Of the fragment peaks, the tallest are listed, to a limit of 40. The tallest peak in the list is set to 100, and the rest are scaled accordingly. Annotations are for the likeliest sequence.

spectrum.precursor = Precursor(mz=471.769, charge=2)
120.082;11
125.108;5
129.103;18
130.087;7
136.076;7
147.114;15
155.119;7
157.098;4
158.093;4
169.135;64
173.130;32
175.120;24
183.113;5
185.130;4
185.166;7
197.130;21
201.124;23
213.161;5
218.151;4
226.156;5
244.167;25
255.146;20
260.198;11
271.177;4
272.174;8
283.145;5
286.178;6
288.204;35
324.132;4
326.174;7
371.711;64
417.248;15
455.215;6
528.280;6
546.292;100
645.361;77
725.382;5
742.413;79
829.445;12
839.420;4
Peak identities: 158.093 [y(1)-NH3] | 169.135 [int PV-CO] | 173.130 [a(2)] | 175.120 [y(1)] | 183.113 [b(2)-H2O] | 197.130 [int PV] | 201.124 [b(2)] | 271.177 [y(2)-NH3] | 288.204 [y(2)] | 326.174 [int PVE] | 371.711 [y(6)^2] | 417.248 [y(3)] | 455.215 [int PVEE] | 528.280 [y(4)-H2O] | 546.292 [y(4)] | 645.361 [y(5)] | 725.382 [y(6)-NH3] | 742.413 [y(6)] | 829.445 [y(7)]
Peptide: LSPVEEIR
Confidence: near certain
Formula: C41H71N11O14
Monoisotopic mass: 941.5182 Da
Matched intensity: 76%
Cleavages seen: 7 of 7
Neutral mass: 941.523 Da
Residues whose order the peaks leave open: none

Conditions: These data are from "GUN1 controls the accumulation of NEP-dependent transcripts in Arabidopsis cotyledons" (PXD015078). Sample: Arabidopsis thaliana. Conditions of this sample: strain: Col-0; genotype: wild type; material: seedlings (cotyledons); treatment: lincomycin; time: 6 days after sowing; extract: soluble protein fraction. The peptides come from proteins digested with trypsin. Instrument of acquisition: Q Exactive.